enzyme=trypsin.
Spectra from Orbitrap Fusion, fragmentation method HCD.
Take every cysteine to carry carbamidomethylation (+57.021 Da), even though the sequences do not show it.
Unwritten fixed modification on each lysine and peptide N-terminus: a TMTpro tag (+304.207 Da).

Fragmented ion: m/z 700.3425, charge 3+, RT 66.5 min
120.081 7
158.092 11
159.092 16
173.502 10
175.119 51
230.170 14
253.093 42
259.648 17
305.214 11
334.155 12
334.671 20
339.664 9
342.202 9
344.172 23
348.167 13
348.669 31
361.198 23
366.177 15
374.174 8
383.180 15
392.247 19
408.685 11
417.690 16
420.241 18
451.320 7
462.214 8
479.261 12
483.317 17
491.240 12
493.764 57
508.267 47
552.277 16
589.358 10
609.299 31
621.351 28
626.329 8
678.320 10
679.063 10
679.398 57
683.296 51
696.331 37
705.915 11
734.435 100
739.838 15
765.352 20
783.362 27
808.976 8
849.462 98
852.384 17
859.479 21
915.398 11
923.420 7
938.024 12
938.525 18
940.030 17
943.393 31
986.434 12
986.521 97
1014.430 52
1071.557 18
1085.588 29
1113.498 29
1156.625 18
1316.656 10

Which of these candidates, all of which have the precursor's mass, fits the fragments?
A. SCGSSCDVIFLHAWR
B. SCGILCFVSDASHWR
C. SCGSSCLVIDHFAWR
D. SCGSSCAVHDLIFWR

SCGSSCAVHDLIFWR, labeled D.

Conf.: almost certain
Ions assigned: 175.119 is y1; 361.198 is y2; 508.267 is y3; 621.351 is y4; 734.435 is y5; 849.462 is y6; 986.521 is y7; 493.764 is y7(2+); 1085.588 is y8; 1156.625 is y9; 1316.656 is y10; 392.247 is b1; 552.277 is b2; 609.299 is b3; 696.331 is b4; 783.362 is b5; 943.393 is b6; 1014.430 is b7; 1113.498 is b8; 683.296 is b10(2+); 739.838 is b11(2+); 158.092 is y1-NH3; 344.172 is y2-NH3; 491.240 is y3-NH3; 678.320 is b4-H2O; 765.352 is b5-H2O; 915.398 is a6; 986.434 is a7; 253.093 is internal-HD; 334.155 is internal-FW; 342.202 is internal-DLI; 366.177 is internal-HDL; 479.261 is internal-HDLI; 120.081 is immonium F; 159.092 is immonium W; 305.214 is cleaved tag